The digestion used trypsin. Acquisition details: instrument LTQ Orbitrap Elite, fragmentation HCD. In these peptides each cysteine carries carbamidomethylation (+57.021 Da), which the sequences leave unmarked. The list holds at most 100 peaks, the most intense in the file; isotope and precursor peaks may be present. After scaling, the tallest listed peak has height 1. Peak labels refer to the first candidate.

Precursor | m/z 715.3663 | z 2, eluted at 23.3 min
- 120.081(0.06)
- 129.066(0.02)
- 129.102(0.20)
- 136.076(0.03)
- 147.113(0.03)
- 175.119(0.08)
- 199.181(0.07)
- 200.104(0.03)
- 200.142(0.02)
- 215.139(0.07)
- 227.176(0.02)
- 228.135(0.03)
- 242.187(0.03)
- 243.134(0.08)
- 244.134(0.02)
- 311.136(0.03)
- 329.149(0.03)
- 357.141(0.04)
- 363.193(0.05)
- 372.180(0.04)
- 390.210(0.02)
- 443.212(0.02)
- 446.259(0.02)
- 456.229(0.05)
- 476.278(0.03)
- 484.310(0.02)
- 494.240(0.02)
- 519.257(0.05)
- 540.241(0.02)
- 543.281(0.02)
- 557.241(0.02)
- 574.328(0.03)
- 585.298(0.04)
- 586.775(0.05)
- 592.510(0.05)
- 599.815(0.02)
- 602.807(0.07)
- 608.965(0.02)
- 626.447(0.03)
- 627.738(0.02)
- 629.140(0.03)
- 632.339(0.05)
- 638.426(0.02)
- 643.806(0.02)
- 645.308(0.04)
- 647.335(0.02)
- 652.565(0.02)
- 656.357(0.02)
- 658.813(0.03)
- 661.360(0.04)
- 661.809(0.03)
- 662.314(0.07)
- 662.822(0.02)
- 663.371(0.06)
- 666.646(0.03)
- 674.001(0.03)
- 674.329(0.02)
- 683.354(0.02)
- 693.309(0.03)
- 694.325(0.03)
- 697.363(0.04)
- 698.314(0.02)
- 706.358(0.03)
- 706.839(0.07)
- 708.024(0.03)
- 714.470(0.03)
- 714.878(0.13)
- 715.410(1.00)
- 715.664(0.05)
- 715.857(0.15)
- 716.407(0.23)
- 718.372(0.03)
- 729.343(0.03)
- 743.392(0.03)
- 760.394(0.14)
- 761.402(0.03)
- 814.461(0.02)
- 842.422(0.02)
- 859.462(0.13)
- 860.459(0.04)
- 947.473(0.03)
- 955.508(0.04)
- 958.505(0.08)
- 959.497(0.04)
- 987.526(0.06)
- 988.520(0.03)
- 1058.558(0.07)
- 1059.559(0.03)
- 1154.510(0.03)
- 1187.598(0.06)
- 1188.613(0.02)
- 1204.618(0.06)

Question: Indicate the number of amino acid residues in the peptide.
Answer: The peptide has 12 residues.

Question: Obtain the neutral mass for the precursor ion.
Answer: The expression (m/z − 1.00728) × 2 evaluates to 1428.718 Da.

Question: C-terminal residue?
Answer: Arginine (R).

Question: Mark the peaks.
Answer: 175.12 y1, 390.21 y3, 519.26 y4, 632.34 y5, 760.39 y6, 859.46 y7, 987.53 y8, 1058.56 y9, 1187.60 y10, 243.13 b2, 372.18 b3, 443.21 b4, 585.30 y10-H2O++, 215.14 a2, 706.36 precursor-H2O++, 761.40 y6 isotope, 860.46 y7 isotope, 1059.56 y9 isotope

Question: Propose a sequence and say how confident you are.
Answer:
  LEEAQVQLENTR 99%

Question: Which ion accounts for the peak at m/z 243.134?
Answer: m/z 243.134 corresponds to b2, i.e. the first 2 residues (LE), charge 1+.

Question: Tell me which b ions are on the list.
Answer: b2, b3 and b4.